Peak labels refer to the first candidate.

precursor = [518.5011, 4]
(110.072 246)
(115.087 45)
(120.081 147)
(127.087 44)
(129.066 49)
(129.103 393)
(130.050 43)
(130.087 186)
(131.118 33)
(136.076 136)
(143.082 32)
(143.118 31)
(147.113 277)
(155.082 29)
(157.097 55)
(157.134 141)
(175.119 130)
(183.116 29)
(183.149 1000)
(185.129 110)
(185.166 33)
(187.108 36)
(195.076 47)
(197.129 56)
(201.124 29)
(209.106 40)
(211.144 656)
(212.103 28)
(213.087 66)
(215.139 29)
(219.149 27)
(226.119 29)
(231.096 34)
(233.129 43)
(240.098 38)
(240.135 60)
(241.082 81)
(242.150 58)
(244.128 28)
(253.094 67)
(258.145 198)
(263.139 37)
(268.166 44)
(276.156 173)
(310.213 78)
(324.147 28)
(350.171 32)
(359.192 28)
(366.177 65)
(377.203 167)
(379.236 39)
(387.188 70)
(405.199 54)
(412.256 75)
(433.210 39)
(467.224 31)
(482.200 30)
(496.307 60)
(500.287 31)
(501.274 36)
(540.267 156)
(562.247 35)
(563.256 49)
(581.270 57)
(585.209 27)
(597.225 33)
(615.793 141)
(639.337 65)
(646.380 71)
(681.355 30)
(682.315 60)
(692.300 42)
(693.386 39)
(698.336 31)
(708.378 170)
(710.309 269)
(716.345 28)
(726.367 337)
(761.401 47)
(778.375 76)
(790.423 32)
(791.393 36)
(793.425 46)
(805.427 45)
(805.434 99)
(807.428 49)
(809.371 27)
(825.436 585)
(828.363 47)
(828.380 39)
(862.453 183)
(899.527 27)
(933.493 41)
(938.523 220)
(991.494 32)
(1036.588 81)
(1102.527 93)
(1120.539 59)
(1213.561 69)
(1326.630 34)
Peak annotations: y1 147.113 | y2 276.156 | y3 405.199 | y5 646.380 | y6 761.401 | y7 862.453 | y8 991.494 | y9 1120.539 | b3 366.177 | b4 467.224 | b5 581.270 | b6 710.309 | y1-H2O 129.103 | y1-NH3 130.087 | y2-H2O 258.145 | y3-H2O 387.188 | y9-H2O 1102.527 | y10-H2O(2+) 615.793 | b5-H2O 563.256 | b6-H2O 692.300 | a2 201.124 | a6 682.315 | int. HTNE 482.200 | immonium H 110.072
Putative peptide: LDHTNELQEETDKLEEK
Est. probability: 99%
Elemental formula: C86H139N23O36; Precursor error: -0.0 ppm; Matched intensity: 30%; Backbone bonds with an ion: 12 of 16; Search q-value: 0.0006; From protein: Transcription factor kayak isoform X1 (LOC118275925, A0A9R0DE75); Species: Spodoptera frugiperda

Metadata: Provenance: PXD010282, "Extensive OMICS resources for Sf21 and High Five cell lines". Species listed for the study: Spodoptera frugiperda and Trichoplusia ni. Peptides were produced with trypsin as the protease. These are deconvoluted peaks, so an ion of higher charge, the precursor included, can appear at its 1+ m/z.